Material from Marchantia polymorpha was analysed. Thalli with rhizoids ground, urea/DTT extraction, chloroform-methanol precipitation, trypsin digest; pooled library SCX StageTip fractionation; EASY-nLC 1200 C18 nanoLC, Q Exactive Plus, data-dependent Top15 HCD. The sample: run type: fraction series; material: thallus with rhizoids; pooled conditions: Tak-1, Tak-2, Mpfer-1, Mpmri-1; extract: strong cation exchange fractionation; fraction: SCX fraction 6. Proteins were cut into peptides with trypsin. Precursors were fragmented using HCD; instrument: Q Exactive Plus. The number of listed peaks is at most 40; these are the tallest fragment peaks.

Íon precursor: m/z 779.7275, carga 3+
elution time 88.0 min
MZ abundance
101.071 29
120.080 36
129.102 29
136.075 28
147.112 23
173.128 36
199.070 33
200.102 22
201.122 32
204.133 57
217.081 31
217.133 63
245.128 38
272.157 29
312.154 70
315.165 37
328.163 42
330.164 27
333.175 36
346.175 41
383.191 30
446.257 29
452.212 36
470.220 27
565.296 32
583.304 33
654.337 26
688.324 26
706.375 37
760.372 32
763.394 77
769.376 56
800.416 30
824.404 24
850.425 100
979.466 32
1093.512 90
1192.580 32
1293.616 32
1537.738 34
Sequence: ESLASLAQPFTVNESGPYLEGK
Probability: 0.99
Formula: C104H161N25O36; Calculated monoisotopic mass: 2336.1536 Da; Intensity explained: 96%; Bonds covered: 14 of 21; Observed mass: 2336.161 Da
Assignments: 147.112 y1, 204.133 y2, 333.175 y3, 446.257 y4, 706.375 y6, 763.394 y7, 850.425 y8, 979.466 y9, 1093.512 y10, 1192.580 y11, 1293.616 y12, 1537.738 y14, 769.376 y14^2+, 217.081 b2, 330.164 b3, 800.416 b8, 129.102 y1-18, 315.165 y3-18, 760.372 y14-18^2+, 824.404 y15-18^2+, 199.070 b2-18, 312.154 b3-18, 383.191 b4-18, 470.220 b5-18, 583.304 b6-18, 654.337 b7-18, 173.128 internal SL-28, 200.102 internal AQ, 201.122 internal SL, 217.133 internal PF-28, 245.128 internal PF, 272.157 internal SLA, 328.163 internal PFT-18, 346.175 internal PFT, 688.324 internal PFTVNE, 101.071 imm Q, 120.080 imm F, 136.075 imm Y